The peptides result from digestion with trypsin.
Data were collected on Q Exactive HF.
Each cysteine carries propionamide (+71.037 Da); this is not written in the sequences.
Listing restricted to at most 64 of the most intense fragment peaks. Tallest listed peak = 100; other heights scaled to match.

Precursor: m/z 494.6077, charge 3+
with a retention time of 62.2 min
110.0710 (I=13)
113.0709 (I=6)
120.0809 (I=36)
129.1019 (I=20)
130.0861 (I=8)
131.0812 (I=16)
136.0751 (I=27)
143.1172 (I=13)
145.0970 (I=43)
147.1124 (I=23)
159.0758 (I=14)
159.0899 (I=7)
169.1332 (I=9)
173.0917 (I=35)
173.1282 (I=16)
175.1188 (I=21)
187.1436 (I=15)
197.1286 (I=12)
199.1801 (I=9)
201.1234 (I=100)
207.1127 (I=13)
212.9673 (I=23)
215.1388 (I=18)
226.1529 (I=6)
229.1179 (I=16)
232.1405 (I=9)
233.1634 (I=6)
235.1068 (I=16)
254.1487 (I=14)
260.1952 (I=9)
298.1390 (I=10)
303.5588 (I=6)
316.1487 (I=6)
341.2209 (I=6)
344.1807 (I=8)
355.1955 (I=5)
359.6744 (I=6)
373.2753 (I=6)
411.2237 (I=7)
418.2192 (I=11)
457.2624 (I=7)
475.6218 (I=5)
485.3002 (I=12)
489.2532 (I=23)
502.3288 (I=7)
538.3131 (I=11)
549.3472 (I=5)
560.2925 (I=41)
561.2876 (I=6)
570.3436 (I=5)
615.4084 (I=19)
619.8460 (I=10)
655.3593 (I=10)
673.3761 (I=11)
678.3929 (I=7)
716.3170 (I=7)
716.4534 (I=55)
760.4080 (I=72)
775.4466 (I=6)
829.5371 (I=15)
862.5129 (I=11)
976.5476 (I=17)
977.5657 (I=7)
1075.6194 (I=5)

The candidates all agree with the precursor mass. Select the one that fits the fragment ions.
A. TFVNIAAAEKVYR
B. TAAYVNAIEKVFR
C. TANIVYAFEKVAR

Candidate B.

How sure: 99%
Interpreted peaks:
175.12 y1
549.35 y4
678.39 y5
862.51 y7
976.55 y8
1075.62 y9
538.31 y9++
619.85 y10++
655.36 y11++
173.09 b2
145.10 a2
120.08 imm. F
136.08 imm. Y